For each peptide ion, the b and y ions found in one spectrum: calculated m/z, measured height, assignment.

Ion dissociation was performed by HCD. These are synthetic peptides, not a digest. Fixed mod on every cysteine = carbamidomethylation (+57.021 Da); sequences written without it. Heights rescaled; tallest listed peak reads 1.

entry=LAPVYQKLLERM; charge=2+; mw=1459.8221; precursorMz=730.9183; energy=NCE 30
m/z	rel. int.	Annotation
185.128	0.04	b2
282.181	0.03	b3
306.159	0.05	y2
381.250	0.02	b4
435.202	0.04	y3
540.797	0.09	y8(2+)
544.313	0.02	b5
548.286	0.06	y4
590.331	0.03	y9(2+)
638.858	1.00	y10(2+)
656.393	0.02	b11(2+)
661.370	0.09	y5
674.376	0.13	y11(2+)
789.465	0.09	y6
913.551	0.01	b8
917.524	0.09	y7
1080.587	0.15	y8
1179.655	0.03	y9
1276.708	0.08	y10

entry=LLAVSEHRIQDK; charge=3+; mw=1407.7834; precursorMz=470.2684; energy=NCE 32
m/z	rel. int.	Annotation
147.113	0.09	y1
227.175	0.24	b2
262.140	0.09	y2
298.213	0.04	b3
390.198	0.04	y3
398.725	0.11	y6(2+)
463.246	0.04	y7(2+)
503.282	0.04	y4
506.762	0.42	y8(2+)
556.296	0.29	y9(2+)
591.815	1.00	y10(2+)
648.357	0.27	y11(2+)
659.383	0.06	y5
796.442	0.13	y6
925.485	0.05	y7
1012.517	0.20	y8
1111.585	0.01	y9

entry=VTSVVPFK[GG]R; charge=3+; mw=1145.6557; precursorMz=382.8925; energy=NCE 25
m/z	rel. int.	Annotation
175.119	0.03	y1
201.123	0.13	b2
288.155	0.12	b3
331.193	0.50	y4(2+)
380.727	0.07	y5(2+)
387.224	0.12	b4
417.257	0.10	y2
486.292	0.03	b5
564.325	0.16	y3
661.378	1.00	y4
760.446	0.14	y5
859.515	0.02	y6

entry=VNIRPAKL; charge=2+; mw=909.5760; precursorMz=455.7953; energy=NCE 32
m/z	rel. int.	Annotation
132.102	0.39	y1
214.119	0.46	b2
260.197	0.14	y2
390.248	0.04	b7(2+)
406.261	0.16	y7(2+)
428.287	0.11	y4
483.304	0.26	b4
584.388	0.25	y5
651.394	0.49	b6
697.472	0.53	y6
779.489	0.54	b7
811.515	1.00	y7

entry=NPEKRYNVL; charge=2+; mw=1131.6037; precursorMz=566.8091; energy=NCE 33
m/z	rel. int.	Annotation
132.102	0.11	y1
212.103	0.13	b2
231.170	0.09	y2
341.146	0.09	b3
394.706	0.11	b6(2+)
396.740	0.07	y6(2+)
451.728	0.15	b7(2+)
461.261	0.09	y7(2+)
501.262	0.25	b8(2+)
509.788	1.00	y8(2+)
664.378	0.20	y5
788.405	0.07	b6
792.473	0.48	y6
902.448	0.08	b7
921.515	0.38	y7
1001.516	0.06	b8
1018.568	0.10	y8